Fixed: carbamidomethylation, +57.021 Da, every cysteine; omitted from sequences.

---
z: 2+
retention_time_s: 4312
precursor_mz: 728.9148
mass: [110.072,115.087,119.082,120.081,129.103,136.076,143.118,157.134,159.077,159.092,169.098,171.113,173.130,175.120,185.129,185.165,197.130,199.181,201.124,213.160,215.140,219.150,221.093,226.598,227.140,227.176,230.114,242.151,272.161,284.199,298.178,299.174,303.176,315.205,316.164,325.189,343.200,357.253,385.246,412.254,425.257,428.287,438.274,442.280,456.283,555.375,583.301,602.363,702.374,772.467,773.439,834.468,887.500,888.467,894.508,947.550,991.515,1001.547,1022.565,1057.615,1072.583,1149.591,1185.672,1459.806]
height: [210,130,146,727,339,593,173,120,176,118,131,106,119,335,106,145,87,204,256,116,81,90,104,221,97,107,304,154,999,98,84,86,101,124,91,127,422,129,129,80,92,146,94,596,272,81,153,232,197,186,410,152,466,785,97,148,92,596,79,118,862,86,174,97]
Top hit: ASLLDRVDELLGR (low)
Measured neutral mass: 1455.815 Da
What each peak is: y1 +R at 175.12; y6 at 702.37; y9 +DRV at 1072.58; y10 +L at 1185.67; b2 +AS at 159.08; b3 +L at 272.16; b4 +L at 385.25; a4 at 357.25; int(LLG) at 284.20

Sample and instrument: organism=Arabidopsis thaliana. Proteins were subjected to digestion with trypsin. Fragmentation by HCD; spectra measured on Orbitrap Exploris 240.